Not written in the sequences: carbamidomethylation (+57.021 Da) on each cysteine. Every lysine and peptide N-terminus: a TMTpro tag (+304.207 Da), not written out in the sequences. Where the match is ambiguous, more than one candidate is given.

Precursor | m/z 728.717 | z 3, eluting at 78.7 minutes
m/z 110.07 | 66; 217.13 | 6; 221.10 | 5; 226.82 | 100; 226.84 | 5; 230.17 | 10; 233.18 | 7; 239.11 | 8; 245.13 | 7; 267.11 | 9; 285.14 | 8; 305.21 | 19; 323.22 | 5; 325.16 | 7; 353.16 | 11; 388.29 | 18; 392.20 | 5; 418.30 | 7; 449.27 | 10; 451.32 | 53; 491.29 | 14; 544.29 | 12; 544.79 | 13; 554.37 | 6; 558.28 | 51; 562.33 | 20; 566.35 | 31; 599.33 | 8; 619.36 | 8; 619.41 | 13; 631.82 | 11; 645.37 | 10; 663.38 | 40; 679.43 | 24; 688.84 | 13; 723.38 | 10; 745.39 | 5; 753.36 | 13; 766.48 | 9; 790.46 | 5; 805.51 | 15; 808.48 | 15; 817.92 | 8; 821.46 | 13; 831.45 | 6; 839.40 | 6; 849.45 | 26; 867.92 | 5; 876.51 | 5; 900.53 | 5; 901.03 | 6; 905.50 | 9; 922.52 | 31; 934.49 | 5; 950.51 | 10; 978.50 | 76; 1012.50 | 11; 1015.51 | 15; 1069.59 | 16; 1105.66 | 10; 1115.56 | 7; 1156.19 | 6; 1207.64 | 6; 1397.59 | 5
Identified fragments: 110.07 (Imm-H), 239.11 (int(EH-CO)), 267.11 (int(EH)), 285.14 (int(HF)), 305.21 (cleaved tag), 451.32 (y(1)), 491.29 (b(1)), 558.28 (b(6)++), 562.33 (b(2)), 566.35 (y(2)), 631.82 (b(7)++), 645.37 (b(3)-H2O), 663.38 (b(3)), 679.43 (y(3)), 688.84 (b(8)++), 753.36 (b(9)++), 790.46 (y(4)-H2O), 808.48 (y(4)), 821.46 (a(4)), 831.45 (b(4)-H2O), 849.45 (b(4)), 905.50 (y(5)-NH3), 922.52 (y(5)), 950.51 (a(5)), 978.50 (b(5)), 1069.59 (y(6)), 1115.56 (b(6))
First choice: WATWEHFNELDK [0.99]
Formula: C90[13C]14H148N20[15N]4O27 | Theoretical neutral mass: 2183.1297 Da | Intensity explained: 60% | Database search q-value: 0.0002 | Neutral mass: 2183.129 Da | Order not shown by the fragments: none

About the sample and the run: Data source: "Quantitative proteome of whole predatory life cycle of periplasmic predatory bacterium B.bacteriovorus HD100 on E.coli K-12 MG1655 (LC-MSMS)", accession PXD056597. The sample was sourced from Bdellovibrio bacteriovorus HD100. The sample: strain: HD100 and K-12 MG1655; material: cell pellet; genotype: wild type; medium: Ca/HEPES buffer. Proteins were cut into peptides with trypsin. For these measurements the instrument was Orbitrap Fusion Lumos.